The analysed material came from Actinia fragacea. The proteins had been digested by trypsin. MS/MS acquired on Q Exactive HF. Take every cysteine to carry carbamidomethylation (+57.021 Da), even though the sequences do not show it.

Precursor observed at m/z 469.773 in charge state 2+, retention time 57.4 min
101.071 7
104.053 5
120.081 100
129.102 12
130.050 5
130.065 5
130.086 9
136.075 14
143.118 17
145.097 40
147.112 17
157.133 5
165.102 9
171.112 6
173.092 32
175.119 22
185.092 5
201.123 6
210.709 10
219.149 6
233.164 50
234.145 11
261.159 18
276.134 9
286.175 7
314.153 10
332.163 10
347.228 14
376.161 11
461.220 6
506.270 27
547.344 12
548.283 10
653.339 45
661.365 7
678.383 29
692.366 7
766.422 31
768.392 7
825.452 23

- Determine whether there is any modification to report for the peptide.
  None to report.

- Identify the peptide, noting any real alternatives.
  IFMSILSK - firm

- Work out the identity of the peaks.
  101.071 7 unknown
104.053 5 Imm-M
120.081 100 Imm-F
129.102 12 y1-H2O
130.050 5 unknown
130.065 5 unknown
130.086 9 y1-NH3
136.075 14 unknown
143.118 17 unknown
145.097 40 unknown
147.112 17 y1
157.133 5 unknown
165.102 9 unknown
171.112 6 unknown
173.092 32 unknown
175.119 22 unknown
185.092 5 unknown
201.123 6 int SI
210.709 10 unknown
219.149 6 unknown
233.164 50 a2
234.145 11 y2
261.159 18 b2
276.134 9 unknown
286.175 7 unknown
314.153 10 int MSI-H2O
332.163 10 int MSI
347.228 14 y3
376.161 11 unknown
461.220 6 b4-H2O
506.270 27 unknown
547.344 12 y5
548.283 10 unknown
653.339 45 unknown
661.365 7 unknown
678.383 29 y6
692.366 7 unknown
766.422 31 unknown
768.392 7 unknown
825.452 23 y7